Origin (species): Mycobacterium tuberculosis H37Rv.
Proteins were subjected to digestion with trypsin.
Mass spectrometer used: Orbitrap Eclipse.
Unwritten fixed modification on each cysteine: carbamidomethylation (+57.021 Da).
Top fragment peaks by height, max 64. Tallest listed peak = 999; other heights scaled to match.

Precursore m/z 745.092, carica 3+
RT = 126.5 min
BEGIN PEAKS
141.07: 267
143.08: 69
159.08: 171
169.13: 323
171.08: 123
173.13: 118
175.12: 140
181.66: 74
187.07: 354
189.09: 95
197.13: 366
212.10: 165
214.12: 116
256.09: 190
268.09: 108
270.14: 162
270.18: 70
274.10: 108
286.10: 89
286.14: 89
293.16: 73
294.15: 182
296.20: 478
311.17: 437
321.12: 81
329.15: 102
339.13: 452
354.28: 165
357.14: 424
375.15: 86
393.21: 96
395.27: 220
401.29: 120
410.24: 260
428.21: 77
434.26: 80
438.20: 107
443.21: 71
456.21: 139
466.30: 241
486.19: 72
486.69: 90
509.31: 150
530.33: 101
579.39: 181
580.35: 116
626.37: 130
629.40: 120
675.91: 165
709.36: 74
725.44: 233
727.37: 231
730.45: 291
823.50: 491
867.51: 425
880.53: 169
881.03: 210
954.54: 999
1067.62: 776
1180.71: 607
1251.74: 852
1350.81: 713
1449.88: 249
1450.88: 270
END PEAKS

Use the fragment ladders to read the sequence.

Neutral precursor mass: 2232.254 Da, from m/z 745.092 at charge 3+.

y series (read from the C-terminus; start 19.018, water plus a proton):
y1 175.12: +156.10 = R
y3 401.29: +226.17 = perhaps L/I + L/I
y4 530.33: +129.04 = E
y5 629.40: +99.07 = V
y6 730.45: +101.05 = T
y7 867.51: +137.06 = H
y8 954.54: +87.03 = S
y9 1067.62: +113.08 = L/I
y10 1180.71: +113.09 = L/I
y11 1251.74: +71.03 = A
y12 1350.81: +99.07 = V
y13 1449.88: +99.07 = V
From the final y ion to the full peptide (MH+): 783.38 = a gap (residues unknown)

With a proton (1.007) as the starting point, the b ladder from the N-terminus reads:
b 187.07: +186.06 = a gap, perhaps W, or A + D, or E + G
b 274.10: +87.03 = S
b 375.15: +101.05 = T

From b 375.15, y 1449.88 and the neutral mass: 409.24 = a gap (residues unknown)

Together the steps give [186.06 Da]ST[409.24 Da]VVALLSHTVE[226.17 Da]R, with each open stretch written as its mass. I and L are not distinguished.

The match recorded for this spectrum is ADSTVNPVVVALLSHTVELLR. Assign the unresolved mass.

186.06 Da is AD, whose residues add up to 186.064.
409.24 Da is VNPV, whose residues add up to 409.233.
226.17 Da is LL, whose residues add up to 226.168.
Its calculated mass is 2232.248 Da, and the precursor gives 2232.254.

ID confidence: 99%
Matched peaks: 159.08: a2, 169.13: internal-PV-CO, 171.08: internal-ST-H2O, 175.12: y1, 187.07: b2, 189.09: internal-ST, 197.13: internal-PV, 212.10: internal-NP, 214.12: internal-VN, 256.09: b3-H2O, 270.18: internal-VVA, 274.10: b3, 296.20: internal-PVV, 311.17: internal-VNP, 357.14: b4-H2O, 375.15: b4, 395.27: internal-PVVV, 401.29: y3, 410.24: internal-VNPV, 434.26: y7^2, 456.21: b5-H2O, 466.30: internal-PVVVA, 530.33: y4, 579.39: internal-PVVVAL, 626.37: y11^2, 629.40: y5, 675.91: y12^2, 725.44: y13^2, 730.45: y6, 823.50: y15^2, 867.51: y7, 880.53: y16^2, 881.03: y16^2+i, 954.54: y8, 1067.62: y9, 1180.71: y10, 1251.74: y11, 1350.81: y12, 1449.88: y13, 1450.88: y13+i